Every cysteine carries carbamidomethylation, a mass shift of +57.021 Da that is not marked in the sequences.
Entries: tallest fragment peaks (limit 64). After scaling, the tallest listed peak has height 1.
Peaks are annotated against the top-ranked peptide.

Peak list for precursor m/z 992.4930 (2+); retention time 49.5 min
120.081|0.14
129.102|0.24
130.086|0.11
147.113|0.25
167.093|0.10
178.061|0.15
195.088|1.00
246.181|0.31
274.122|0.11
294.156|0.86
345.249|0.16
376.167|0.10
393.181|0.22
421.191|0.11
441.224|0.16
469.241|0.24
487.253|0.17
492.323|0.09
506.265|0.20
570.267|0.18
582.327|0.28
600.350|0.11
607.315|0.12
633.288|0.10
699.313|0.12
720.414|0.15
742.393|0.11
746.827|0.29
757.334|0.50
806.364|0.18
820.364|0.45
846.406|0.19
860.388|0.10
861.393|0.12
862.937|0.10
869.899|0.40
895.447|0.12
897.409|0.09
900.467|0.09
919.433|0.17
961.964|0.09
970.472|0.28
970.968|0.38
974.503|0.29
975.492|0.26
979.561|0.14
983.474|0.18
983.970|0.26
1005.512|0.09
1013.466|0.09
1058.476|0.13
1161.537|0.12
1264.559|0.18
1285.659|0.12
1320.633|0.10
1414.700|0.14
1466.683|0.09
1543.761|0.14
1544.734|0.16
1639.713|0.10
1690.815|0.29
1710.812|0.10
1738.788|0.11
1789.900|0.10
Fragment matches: -
Best candidate: no peptide assigned
Observed mass: 1982.971 Da

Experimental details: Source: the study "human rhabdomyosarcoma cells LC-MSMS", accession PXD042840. Sample from Homo sapiens. enzyme=trypsin. Which instrument and fragmentation? Q Exactive HF and HCD.